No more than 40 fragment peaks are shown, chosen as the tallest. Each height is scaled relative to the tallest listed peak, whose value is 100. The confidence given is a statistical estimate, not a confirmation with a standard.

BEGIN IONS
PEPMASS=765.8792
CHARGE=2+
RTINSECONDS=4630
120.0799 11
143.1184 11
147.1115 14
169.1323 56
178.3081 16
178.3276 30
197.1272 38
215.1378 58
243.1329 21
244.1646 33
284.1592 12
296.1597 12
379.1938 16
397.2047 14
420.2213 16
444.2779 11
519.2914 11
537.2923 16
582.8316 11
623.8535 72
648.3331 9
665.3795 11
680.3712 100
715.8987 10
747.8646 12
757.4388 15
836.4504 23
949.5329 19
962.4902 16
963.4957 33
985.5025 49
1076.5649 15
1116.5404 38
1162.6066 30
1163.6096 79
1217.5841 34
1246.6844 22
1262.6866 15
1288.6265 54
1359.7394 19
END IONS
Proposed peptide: EIATMC[Nethylmaleimide]EAISLPK - 99%
Mods: N-ethylmaleimide on C6
Molecular formula: C66H111N15O22S2
Intensity explained: 33%
Bonds covered: 8 of 12
Neutral mass: 1529.744 Da
Labelled peaks:
147.1115 → y1
215.1378 → a2
243.1329 → b2
244.1646 → y2
296.1597 → b3-18
397.2047 → b4-18
444.2779 → y4
757.4388 → y7
985.5025 → y8
1116.5404 → y9
1217.5841 → y10
1288.6265 → y11

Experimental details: Organisms in this study: Yarrowia lipolytica and Rhodotorula toruloides. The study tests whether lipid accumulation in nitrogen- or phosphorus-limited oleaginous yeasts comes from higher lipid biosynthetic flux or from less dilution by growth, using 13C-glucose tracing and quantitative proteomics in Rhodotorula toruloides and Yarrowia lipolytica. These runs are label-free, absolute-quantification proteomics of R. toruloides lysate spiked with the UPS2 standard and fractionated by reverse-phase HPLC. Sample details: strain: IFO0880; material: cells; method: label-free data-dependent acquisition, Orbitrap Fusion Lumos. The protein sample was treated with trypsin for digestion. Fragmentation by HCD.